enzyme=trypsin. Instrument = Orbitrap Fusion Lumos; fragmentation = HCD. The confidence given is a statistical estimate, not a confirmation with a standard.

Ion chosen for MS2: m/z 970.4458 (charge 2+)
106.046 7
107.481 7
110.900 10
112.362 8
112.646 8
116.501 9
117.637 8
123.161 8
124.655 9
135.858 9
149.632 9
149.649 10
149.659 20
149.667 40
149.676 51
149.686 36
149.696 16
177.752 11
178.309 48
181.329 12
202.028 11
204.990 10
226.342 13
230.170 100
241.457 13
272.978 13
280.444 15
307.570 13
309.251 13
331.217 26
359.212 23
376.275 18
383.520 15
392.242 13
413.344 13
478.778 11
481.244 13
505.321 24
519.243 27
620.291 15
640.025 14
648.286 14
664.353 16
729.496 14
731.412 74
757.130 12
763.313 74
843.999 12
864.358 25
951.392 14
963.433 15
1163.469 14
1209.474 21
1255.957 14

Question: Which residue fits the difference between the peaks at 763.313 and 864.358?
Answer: The distance between the peaks is 101.045, which fits the residue mass of threonine (T), 101.048.

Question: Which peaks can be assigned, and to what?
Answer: {"376.275": "y1", "505.321": "y2", "731.412": "y4", "359.212": "b1", "519.243": "b2", "648.286": "b3", "763.313": "b4", "864.358": "b5", "951.392": "b6", "1209.474": "b8", "331.217": "a1", "620.291": "a3", "230.170": "intact tag"}

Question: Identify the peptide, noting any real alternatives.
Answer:
- [+229.1629]-EC[+57.0215]EDTSEEPEEK[+229.1629] - confident

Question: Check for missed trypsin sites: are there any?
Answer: It has none.